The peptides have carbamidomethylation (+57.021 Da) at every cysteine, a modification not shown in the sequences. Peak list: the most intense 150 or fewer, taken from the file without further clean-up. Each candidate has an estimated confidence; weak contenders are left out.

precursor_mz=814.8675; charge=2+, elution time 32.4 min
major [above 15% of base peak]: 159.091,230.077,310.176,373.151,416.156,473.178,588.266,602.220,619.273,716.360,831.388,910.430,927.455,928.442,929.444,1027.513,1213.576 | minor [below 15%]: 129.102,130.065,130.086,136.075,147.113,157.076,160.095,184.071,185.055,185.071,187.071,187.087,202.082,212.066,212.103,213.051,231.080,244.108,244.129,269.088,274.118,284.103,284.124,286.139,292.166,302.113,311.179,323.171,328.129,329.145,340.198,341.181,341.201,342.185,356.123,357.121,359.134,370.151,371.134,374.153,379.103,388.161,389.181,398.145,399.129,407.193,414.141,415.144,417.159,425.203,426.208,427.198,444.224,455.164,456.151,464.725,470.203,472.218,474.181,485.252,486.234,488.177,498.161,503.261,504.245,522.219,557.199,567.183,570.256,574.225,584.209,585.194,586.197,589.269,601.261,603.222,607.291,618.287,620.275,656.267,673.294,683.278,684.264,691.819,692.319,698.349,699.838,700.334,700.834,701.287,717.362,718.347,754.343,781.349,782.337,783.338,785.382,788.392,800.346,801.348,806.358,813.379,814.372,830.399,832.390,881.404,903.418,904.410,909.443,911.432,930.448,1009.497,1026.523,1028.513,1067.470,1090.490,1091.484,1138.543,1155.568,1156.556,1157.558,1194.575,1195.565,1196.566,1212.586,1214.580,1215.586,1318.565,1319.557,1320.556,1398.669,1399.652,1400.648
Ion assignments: y_7 at 928.442 | W immonium at 159.091 | y_7 M+1 at 929.444 | y_2 at 310.176 | y_10 at 1213.576 | b_2 at 230.077 | b_3 at 416.156 | y_5 at 716.360 | internal PN[+0.9840]KYD at 619.273 | internal WGE at 373.151 | y_7-H2O at 910.430 | y_4 at 588.266 | b_5 at 602.220 | y_6 at 831.388 | b_4 at 473.178 | y_8 at 1027.513 | internal PN[+0.9840]K at 341.181 | internal PN[+0.9840]KYDY at 782.337 | y_10 M+1 at 1214.580 | y_1 at 147.113 | a_2 at 202.082 | y_3 at 425.203 | y_5 M+1 at 717.362 | y_1-H2O at 129.102 | b_5-NH3 at 585.194 | y_7-H2O M+1 at 911.432 | y_8 M+1 at 1028.513 | b_6 at 701.287 | y_11^2 at 700.334 | a_5 at 574.225 | b_4-NH3 at 456.151 | internal WG at 244.108 | y_1-NH3 at 130.086 | b_11 at 1319.557 | Y immonium at 136.075 | internal DW at 302.113 | y_6 M+1 at 832.390 | b_3 M+1 at 417.159 | y_4 M+1 at 589.269 | internal PN[+0.9840]KYD M+1 at 620.275 | b_3-NH3 at 399.129 | y_10-H2O at 1195.565 | y_2 M+1 at 311.179 | internal PN[+0.9840]KY at 504.245 | y_9 at 1156.556 | b_5 M+1 at 603.222 | internal DWGE at 488.177 | internal WGEV at 472.218 | W immonium M+1 at 160.095 | y_11 at 1399.652 | internal PN[+0.9840]KYDY M+1 at 783.338 | internal DW-CO at 274.118 | y_2-H2O at 292.166 | internal GEV at 286.139 | internal WGE M+1 at 374.153 | y_4-H2O at 570.256 | y_3-H2O at 407.193 | y_7 M+2 at 930.448 | b_5-H2O at 584.209 | internal GE at 187.071 | y_8-H2O at 1009.497 | b_6-NH3 at 684.264 | a_3 at 388.161 | y_9-H2O at 1138.543 | y_9 M+1 at 1157.558 | a_6 at 673.294 | y_11^2 M+1 at 700.834 | b_4 M+1 at 474.181 | y_10 M+2 at 1215.586 | y_5-H2O at 698.349 | internal N[+0.9840]KYD at 522.219 | y_11 M+1 at 1400.648 | b_2-H2O at 212.066 | b_11 M+1 at 1320.556 | b_6-H2O at 683.278 | y_3 M+1 at 426.208 | b_3-H2O at 398.145 | y_11-NH3^2 at 691.819 | internal DWG at 359.134 | y_10-H2O M+1 at 1196.566 | b_5-NH3 M+1 at 586.197 | prec-NH3^2 at 806.358 | b_2-NH3 at 213.051 | y_7^2 at 464.725 | b_2 M+1 at 231.080 | internal N[+0.9840]K at 244.129 | internal PN[+0.9840]K M+1 at 342.185 | y_11-NH3^2 M+1 at 692.319 | y_10^2 at 607.291 | b_4-H2O at 455.164
Proposed peptides:
1. NDWGEVPN[+0.9840]KYDYK (99%)
Theoretical neutral mass: 1627.7155 Da
Intensity explained: 79%
Residues whose order the peaks leave open: N1-D2

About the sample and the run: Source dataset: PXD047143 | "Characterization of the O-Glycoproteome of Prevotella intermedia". Organism of origin: Prevotella intermedia ATCC 25611 = DSM 20706. Sample conditions: strain: ATCC 25611. Digest: trypsin. What were the spectra measured on? Orbitrap Fusion Lumos.